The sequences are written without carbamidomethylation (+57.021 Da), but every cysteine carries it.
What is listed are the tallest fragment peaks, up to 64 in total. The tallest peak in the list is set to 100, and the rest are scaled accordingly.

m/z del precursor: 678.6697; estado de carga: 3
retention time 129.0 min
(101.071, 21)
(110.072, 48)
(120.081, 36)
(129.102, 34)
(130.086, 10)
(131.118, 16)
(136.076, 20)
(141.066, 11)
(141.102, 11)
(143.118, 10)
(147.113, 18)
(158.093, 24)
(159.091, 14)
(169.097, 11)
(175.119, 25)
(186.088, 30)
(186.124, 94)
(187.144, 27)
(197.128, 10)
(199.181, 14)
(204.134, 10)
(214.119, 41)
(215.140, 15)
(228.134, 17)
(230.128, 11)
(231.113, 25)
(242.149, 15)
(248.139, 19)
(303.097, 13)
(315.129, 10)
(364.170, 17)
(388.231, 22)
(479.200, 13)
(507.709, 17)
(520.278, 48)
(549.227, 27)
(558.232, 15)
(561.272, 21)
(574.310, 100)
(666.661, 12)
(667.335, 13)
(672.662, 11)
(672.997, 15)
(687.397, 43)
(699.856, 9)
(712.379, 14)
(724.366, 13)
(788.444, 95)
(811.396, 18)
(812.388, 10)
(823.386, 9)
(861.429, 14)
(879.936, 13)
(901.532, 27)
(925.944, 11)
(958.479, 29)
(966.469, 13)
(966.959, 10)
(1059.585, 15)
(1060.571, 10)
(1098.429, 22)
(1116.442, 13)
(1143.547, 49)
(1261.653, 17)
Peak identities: {"175.119": "y1", "388.231": "y3", "574.310": "y4", "687.397": "y5", "788.444": "y6", "901.532": "y7", "1059.585": "y9", "1261.653": "y11", "699.856": "y12(2+)", "823.386": "y14(2+)", "879.936": "y15(2+)", "158.093": "y1-NH3", "479.200": "b8-H2O(2+)", "507.709": "b9-H2O(2+)", "1116.442": "b10-NH3", "558.232": "b10-H2O(2+)", "101.071": "a1", "248.139": "a2", "672.662": "prec-H2O(3+)", "672.997": "prec-NH3(3+)", "187.144": "internal TL-CO", "197.128": "internal TL-H2O", "215.140": "internal TL", "110.072": "imm H", "120.081": "imm F", "159.091": "imm W"}
Top hit: QFICSHSDGTLTIWNVR [firm, 99%]
PTMs: only the fixed ones; Elemental formula: C89H136N26O27S; Theoretical neutral mass: 2032.9789 Da; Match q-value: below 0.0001; Protein match: Syntaxin-binding protein 5 (STXBP5, Q5T5C0); Position in protein: 251-267; Observed mass: 2032.987 Da
Probably mixed in: NVGQFSGFPFEK [z=2] - y1 147.113, b2 214.119, y4 520.278, y6 724.366, y7 811.396, y10 1143.547

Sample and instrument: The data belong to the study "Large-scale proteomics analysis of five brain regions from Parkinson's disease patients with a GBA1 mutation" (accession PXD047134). The sample derives from Homo sapiens. Sample details: material: brain tissue; clinical group: idiopathic Parkinson's disease. Proteolysis was carried out with trypsin. Mass spectrometer: Q Exactive HF. Fragmentation method: HCD.